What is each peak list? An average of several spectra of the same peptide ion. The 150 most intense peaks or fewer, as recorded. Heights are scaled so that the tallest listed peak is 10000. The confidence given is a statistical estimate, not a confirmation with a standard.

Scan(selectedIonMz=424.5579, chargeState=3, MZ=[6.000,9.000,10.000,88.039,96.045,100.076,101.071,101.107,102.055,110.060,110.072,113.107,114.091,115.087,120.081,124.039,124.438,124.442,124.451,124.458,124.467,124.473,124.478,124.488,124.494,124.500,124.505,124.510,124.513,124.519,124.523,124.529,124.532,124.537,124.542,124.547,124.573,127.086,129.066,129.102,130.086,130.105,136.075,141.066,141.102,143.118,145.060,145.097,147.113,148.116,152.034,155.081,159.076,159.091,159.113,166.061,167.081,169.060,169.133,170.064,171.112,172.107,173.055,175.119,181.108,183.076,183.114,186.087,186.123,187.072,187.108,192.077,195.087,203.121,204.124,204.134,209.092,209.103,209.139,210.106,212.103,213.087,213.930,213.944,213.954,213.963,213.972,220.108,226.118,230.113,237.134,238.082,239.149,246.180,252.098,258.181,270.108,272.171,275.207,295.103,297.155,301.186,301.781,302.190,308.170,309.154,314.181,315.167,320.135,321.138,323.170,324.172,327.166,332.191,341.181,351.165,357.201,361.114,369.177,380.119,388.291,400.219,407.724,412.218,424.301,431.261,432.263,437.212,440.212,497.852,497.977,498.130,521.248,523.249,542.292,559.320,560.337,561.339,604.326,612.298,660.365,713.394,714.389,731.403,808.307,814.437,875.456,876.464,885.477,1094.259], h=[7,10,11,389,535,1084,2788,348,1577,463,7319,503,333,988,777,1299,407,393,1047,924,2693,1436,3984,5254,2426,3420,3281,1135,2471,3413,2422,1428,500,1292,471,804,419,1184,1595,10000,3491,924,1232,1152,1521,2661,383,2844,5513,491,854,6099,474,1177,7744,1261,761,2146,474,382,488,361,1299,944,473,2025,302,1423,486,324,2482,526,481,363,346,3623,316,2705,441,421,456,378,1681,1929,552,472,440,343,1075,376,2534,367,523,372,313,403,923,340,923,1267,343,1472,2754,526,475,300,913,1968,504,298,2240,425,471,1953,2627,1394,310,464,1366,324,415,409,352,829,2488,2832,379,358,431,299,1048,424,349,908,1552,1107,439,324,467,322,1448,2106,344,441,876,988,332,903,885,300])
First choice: E[Glu->pyro-Glu]ASVATATQVQGK (confidence 0.99)
Modified residues: cyclisation to pyroglutamate on E1; Elemental formula: C53H90N16O20; Backbone bonds with an ion: 11 of 12; Stretches of unproven order: E1-A2
Peak labels: 101.071 -> immonium Q, 101.107 -> immonium K, 129.102 -> y1-H2O, 130.086 -> y1-NH3, 130.105 -> y1-H2O isotope, 147.113 -> y1, 148.116 -> y1 isotope, 155.081 -> a2, 183.076 -> b2, 186.123 -> y2-H2O, 187.108 -> y2-NH3, 204.134 -> y2, 252.098 -> b3-H2O, 270.108 -> b3, 314.181 -> y3-H2O, 315.167 -> y3-NH3, 332.191 -> y3, 341.181 -> a4, 351.165 -> b4-H2O, 357.201 -> y7-H2O^2, 369.177 -> b4, 400.219 -> int ATQV, 407.724 -> y8-H2O^2, 412.218 -> a5, 431.261 -> y4, 432.263 -> y4 isotope, 440.212 -> b5, 523.249 -> b6-H2O, 542.292 -> y5-NH3, 559.320 -> y5, 612.298 -> b7, 660.365 -> y6, 713.394 -> y7-H2O, 714.389 -> y7-H2O isotope, 731.403 -> y7, 814.437 -> y8-H2O, 885.477 -> y9-H2O

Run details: Organism: Escherichia coli. Frag. method: HCD.